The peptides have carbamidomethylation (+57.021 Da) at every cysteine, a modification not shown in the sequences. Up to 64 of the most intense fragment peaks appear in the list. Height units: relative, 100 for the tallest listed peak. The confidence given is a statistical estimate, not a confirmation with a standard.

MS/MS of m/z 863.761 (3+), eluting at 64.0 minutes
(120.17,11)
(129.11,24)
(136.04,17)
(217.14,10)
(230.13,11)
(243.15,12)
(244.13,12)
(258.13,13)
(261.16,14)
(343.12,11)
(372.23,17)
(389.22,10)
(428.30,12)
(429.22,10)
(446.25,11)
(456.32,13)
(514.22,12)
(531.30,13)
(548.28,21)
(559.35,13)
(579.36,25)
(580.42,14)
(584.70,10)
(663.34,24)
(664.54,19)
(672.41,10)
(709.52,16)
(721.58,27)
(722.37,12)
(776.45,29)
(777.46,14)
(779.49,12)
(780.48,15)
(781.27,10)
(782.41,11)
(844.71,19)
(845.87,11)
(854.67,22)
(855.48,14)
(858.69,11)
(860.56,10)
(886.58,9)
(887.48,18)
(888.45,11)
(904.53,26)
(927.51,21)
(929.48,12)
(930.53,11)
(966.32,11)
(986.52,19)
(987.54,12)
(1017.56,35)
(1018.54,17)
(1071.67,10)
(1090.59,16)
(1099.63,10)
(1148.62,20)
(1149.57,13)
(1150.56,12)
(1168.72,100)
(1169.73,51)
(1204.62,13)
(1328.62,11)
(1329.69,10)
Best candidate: KLDVTDQEGIDNLMLQIDGTENK, secure, 99%
Calculated monoisotopic mass: 2588.2640 Da; Intensity explained: 44%; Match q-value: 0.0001; Order not fixed by the main ion series: K1-V4, T5-D6, Q7-E8, D11-N12, G19-E21, N22-K23
Fragment assignments:
y9: 1017.56
y7: 776.45
b13²⁺: 721.58
y8: 904.53
y6: 663.34
y1-H2O: 129.11
y5: 548.28
y10: 1148.62
b9: 986.52
y8-NH3: 887.48
y3-H2O: 372.23
y9 M+1: 1018.54
y2: 261.16
y7 M+1: 777.46
y10 M+1: 1149.57
b4: 456.32
y5-NH3: 531.30
b8: 929.48
y2-NH3: 244.13
a4: 428.30
b9 M+1: 987.54
y2-H2O: 243.15
y8-NH3 M+1: 888.45
b7-H2O: 782.41
b12: 1328.62
b10: 1099.63
b6: 672.41
b12 M+1: 1329.69

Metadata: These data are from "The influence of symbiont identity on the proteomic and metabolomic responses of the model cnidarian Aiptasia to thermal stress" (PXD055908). The sample derives from Exaiptasia diaphana. Sample conditions: material: host tissue fraction (symbionts removed). Proteolysis was carried out with trypsin. Acquired on Orbitrap Fusion Lumos with HCD. Low-resolution MS/MS; allow 0.5 m/z on fragment masses.